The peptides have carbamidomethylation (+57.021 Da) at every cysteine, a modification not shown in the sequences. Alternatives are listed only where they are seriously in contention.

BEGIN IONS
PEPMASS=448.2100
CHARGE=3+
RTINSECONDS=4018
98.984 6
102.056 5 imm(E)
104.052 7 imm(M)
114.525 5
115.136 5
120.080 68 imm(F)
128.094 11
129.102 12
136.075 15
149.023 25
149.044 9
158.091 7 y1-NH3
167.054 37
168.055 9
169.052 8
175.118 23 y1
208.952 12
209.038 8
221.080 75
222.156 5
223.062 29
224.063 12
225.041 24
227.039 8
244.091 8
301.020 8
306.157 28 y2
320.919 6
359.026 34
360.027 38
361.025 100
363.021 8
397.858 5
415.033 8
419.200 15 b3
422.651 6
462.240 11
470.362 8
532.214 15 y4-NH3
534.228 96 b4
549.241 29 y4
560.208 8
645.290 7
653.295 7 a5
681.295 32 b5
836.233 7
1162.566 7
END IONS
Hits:
* RFDDFLNEMR 99%
Mass error: -4.0 ppm; Explained intensity: 36%; Bonds covered: 6 of 9; From protein: Putative dCTP deaminase (NITMOv2_3786, A0A0K2GHR9); Residues: 199-208; Organism: Nitrospira moscoviensis; Measured neutral mass: 1341.608 Da; Residues whose order the peaks leave open: R1-D3, N7-E8

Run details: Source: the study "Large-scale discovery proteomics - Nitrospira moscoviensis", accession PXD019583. The material is from Nitrospira moscoviensis. Sample conditions: run type: fraction series; strain: M-1; genome: NZ_CP011801.1; material: cells; medium: NOB mineral salts medium with nitrite; setting: membrane bioreactor, steady state; extract: soluble protein fraction, high pH reversed-phase fractionated; fraction: high pH fraction 5. Digested with trypsin. Which instrument? Q Exactive.